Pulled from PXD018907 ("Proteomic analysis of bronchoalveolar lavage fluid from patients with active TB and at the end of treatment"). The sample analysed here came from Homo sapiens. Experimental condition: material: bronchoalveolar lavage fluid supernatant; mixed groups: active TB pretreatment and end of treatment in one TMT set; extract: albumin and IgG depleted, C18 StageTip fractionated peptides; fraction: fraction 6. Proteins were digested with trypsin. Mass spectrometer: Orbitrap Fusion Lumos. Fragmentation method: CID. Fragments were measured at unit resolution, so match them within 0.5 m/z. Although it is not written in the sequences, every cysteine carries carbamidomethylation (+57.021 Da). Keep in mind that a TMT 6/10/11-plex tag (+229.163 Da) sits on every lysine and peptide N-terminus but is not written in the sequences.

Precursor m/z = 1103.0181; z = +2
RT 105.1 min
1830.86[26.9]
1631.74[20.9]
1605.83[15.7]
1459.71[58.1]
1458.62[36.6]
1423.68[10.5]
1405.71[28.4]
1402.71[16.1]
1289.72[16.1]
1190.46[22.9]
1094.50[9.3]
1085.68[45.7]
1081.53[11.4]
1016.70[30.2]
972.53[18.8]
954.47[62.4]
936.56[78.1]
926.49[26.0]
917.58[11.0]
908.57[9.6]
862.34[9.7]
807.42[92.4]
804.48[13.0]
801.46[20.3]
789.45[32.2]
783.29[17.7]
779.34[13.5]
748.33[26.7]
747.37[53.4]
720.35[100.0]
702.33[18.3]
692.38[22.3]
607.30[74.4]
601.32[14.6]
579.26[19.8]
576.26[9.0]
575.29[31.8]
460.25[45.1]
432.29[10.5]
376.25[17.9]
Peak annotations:
- 575.29: y4
- 747.37: y6
- 862.34: y7
- 783.29: b5
- 1458.62: b10
- 1405.71: y11-NH3
- 576.26: y4 isotope
- 748.33: y6 isotope
Putative IDs:
1. DAGFYWCLTN[Deamidated]GDTLWR [low]